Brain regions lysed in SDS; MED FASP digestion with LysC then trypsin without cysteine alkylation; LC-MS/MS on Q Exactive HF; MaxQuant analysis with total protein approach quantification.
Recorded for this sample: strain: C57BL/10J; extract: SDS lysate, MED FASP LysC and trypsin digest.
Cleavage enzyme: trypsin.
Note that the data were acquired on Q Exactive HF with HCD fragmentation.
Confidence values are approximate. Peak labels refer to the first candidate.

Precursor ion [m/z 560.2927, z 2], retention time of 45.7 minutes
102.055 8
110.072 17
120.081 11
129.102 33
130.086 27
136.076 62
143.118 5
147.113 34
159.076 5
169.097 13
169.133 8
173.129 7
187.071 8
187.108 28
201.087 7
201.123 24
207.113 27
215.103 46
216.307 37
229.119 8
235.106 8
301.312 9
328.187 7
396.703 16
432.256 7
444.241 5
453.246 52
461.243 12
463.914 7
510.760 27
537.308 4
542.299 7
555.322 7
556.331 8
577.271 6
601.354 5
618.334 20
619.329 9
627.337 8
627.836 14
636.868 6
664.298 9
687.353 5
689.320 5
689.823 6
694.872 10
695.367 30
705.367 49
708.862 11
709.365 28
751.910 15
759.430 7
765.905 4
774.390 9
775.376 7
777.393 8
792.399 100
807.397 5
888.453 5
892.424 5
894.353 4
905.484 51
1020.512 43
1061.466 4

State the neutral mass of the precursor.
Multiplying (m/z − 1.00728) by 2 gives a neutral mass of 1118.571 Da.

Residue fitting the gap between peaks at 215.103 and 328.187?
The gap equals 113.084 and corresponds to leucine or isoleucine (L/I), which has a residue mass of 113.084.

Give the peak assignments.
mz,ion
147.113,y1 +K
432.256,y3 +RE
618.334,y4 +W
705.367,y5 +S
792.399,y6 +S
396.703,y6^2
905.484,y7 +L
453.246,y7^2
1020.512,y8 +D
510.760,y8^2
215.103,b2 +VD
328.187,b3 +L
129.102,y1-H2O
130.086,y1-NH3
687.353,y5-H2O
774.390,y6-H2O
775.376,y6-NH3
888.453,y7-NH3
444.241,y7-H2O^2
187.108,a2
173.129,int(LS-CO)
201.123,int(LS)
229.119,int(DL)
102.055,Imm-E

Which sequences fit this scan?
VDLSSWREK (confidence 99%)